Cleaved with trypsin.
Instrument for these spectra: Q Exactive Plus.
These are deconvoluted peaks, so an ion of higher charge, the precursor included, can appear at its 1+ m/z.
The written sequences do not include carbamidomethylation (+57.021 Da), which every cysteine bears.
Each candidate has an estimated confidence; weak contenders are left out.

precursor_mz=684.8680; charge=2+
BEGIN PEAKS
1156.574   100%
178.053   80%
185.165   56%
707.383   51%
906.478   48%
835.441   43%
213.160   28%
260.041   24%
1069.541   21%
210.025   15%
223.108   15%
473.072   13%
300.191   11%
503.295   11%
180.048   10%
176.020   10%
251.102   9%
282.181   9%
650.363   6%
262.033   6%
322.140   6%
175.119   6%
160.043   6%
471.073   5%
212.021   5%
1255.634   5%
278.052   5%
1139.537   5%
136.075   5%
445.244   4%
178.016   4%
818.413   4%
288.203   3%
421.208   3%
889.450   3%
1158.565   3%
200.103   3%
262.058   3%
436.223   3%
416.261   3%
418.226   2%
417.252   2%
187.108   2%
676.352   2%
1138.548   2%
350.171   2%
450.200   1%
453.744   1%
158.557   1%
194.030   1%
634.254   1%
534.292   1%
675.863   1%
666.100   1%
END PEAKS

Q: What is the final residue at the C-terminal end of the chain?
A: Residue: arginine (R).

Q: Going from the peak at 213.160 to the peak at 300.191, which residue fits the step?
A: The match is serine (S): gap 87.031, residue mass 87.032.

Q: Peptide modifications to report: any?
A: None.

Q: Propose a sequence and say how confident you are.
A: IVSYAQGFSQLR, probability 99%

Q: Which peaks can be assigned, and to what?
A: 136.075: imm Y, 175.119: y1, 185.165: a2, 187.108: int. VS, 200.103: int. AQ, 213.160: b2, 223.108: int. SY-CO, 251.102: int. SY, 282.181: b3-H2O, 288.203: y2, 300.191: b3, 322.140: int. SYA, 350.171: int. VSY, 416.261: y3, 418.226: y7++, 421.208: int. VSYA, 445.244: b4-H2O, 450.200: int. SYAQ, 453.744: y8++, 503.295: y4, 534.292: b5, 650.363: y5, 675.863: prec-H2O++, 676.352: prec-NH3++, 707.383: y6, 818.413: y7-NH3, 835.441: y7, 889.450: y8-NH3, 906.478: y8, 1069.541: y9, 1139.537: y10-NH3, 1156.574: y10, 1255.634: y11

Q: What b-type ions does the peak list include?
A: b2, b3 and b5.

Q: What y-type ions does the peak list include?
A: y1, y2, y3, y4, y5, y6, y7, y8, y9, y10 and y11.